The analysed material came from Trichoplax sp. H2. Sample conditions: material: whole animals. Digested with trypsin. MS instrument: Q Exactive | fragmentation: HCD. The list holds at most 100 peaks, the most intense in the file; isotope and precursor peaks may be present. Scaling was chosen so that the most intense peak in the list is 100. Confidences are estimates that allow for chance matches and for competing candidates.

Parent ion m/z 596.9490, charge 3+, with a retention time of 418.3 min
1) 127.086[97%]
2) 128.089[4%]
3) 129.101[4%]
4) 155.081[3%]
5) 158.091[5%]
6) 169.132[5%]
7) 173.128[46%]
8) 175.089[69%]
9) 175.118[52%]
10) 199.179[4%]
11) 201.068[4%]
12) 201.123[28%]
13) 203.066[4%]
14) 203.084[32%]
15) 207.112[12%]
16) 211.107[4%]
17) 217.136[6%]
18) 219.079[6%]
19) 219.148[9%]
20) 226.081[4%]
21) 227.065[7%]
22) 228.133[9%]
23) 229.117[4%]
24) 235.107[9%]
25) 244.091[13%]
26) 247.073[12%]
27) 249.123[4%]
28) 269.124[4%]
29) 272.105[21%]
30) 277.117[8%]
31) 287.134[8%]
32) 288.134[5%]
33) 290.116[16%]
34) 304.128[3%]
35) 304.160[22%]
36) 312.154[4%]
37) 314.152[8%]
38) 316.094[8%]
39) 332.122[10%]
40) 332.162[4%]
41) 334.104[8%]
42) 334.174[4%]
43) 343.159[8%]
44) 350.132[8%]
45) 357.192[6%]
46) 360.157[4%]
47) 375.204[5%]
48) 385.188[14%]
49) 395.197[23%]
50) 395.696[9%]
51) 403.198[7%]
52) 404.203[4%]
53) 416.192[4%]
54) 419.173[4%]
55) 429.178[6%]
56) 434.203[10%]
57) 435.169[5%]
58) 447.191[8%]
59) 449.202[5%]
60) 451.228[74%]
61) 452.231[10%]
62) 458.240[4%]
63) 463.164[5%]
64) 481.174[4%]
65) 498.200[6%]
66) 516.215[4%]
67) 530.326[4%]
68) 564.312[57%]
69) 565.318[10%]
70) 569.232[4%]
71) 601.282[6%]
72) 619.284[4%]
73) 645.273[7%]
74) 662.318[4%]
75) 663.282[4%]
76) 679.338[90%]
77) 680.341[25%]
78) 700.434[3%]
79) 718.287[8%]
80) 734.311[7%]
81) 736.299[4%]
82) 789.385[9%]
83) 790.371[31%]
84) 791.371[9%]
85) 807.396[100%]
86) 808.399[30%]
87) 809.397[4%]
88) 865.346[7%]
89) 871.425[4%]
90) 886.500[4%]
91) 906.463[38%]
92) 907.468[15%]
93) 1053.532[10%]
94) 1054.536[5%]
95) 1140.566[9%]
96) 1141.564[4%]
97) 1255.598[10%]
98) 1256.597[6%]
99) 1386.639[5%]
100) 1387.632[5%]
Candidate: AMSIMN(+0.98)SFVQDIFER, confident, 99%
Elemental formula: C78H121N19O25S2; Calculated monoisotopic mass: 1787.8222 Da; Precursor mass error: +1.6 ppm; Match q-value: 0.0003; Protein: Histone H2B (TRIADDRAFT_27729, B3S2I2); Residues: 57-71; Stretches of unproven order: A1-M2
Assigned peaks:
175.118 → y1
304.160 → y2
451.228 → y3
564.312 → y4
679.338 → y5
807.396 → y6
906.463 → y7
1053.532 → y8
1140.566 → y9
1255.598 → y10
1386.639 → y11
203.084 → b2
290.116 → b3
403.198 → b4
736.299 → b7
158.091 → y1-NH3
287.134 → y2-NH3
434.203 → y3-NH3
662.318 → y5-NH3
789.385 → y6-H2O
790.371 → y6-NH3
395.197 → y6-H2O++
272.105 → b3-H2O
385.188 → b4-H2O
718.287 → b7-H2O
175.089 → a2
375.204 → a4
173.128 → int SI-CO
201.068 → int MS-H2O
201.123 → int SI
203.066 → int N(+0.98)S
207.112 → int SF-CO
219.079 → int MS
228.133 → int VQ
229.117 → int DI
235.107 → int SF
244.091 → int QD
247.073 → int MN(+0.98)
249.123 → int FE-CO
277.117 → int FE
314.152 → int MSI-H2O
316.094 → int MN(+0.98)S-H2O
332.122 → int N(+0.98)SF-H2O
332.162 → int MSI
334.104 → int MN(+0.98)S
334.174 → int SFV
343.159 → int VQD
350.132 → int N(+0.98)SF
360.157 → int IMN(+0.98)
447.191 → int SIMN(+0.98)
449.202 → int N(+0.98)SFV
481.174 → int MN(+0.98)SF
395.696 → y6-H2O++ iso1
452.231 → y3 iso1
565.318 → y4 iso1
680.341 → y5 iso1
791.371 → y6-NH3 iso1
808.399 → y6 iso1
809.397 → y6 iso2
907.468 → y7 iso1
1054.536 → y8 iso1
1141.564 → y9 iso1
1256.597 → y10 iso1
1387.632 → y11 iso1